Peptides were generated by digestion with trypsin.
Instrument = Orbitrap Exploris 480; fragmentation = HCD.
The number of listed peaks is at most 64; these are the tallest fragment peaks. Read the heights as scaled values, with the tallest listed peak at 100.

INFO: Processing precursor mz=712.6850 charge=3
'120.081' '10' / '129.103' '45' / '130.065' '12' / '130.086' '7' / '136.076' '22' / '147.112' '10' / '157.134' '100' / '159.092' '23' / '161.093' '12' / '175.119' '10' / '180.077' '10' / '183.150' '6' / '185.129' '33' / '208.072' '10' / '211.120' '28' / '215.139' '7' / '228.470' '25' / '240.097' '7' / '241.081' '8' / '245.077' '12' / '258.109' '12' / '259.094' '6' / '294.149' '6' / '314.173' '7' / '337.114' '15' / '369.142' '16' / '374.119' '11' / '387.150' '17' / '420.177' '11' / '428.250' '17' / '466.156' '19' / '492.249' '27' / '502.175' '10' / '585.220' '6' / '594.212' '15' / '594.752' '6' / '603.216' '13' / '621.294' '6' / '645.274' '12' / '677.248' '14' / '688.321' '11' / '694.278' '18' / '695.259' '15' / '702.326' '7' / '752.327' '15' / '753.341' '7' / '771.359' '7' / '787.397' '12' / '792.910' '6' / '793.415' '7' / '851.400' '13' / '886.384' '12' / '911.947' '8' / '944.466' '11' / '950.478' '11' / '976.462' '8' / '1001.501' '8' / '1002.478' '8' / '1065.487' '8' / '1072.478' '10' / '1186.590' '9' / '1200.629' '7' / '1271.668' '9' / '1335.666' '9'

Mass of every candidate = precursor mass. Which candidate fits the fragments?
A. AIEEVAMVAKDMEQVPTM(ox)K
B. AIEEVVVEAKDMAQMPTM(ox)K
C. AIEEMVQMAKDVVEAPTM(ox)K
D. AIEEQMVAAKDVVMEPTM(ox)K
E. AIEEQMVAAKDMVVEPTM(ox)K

Candidate D, AIEEQMVAAKDVVMEPTM(ox)K.

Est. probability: 0.99
Annotation: 129.103 is y1-18, 130.086 is y1-17, 147.112 is y1, 157.134 is a2, 185.129 is b2, 294.149 is y2, 314.173 is b3, 369.142 is int EEQ-18, 387.150 is int EEQ, 428.250 is y4-64, 492.249 is y4, 621.294 is y5, 702.326 is b6, 752.327 is y6, 851.400 is y7, 911.947 is y16(2+), 944.466 is y17-64(2+), 950.478 is y8, 976.462 is y17(2+), 1001.501 is y9-64, 1065.487 is y9, 1186.590 is b11, 1200.629 is y11-64, 1271.668 is y12-64, 1335.666 is y12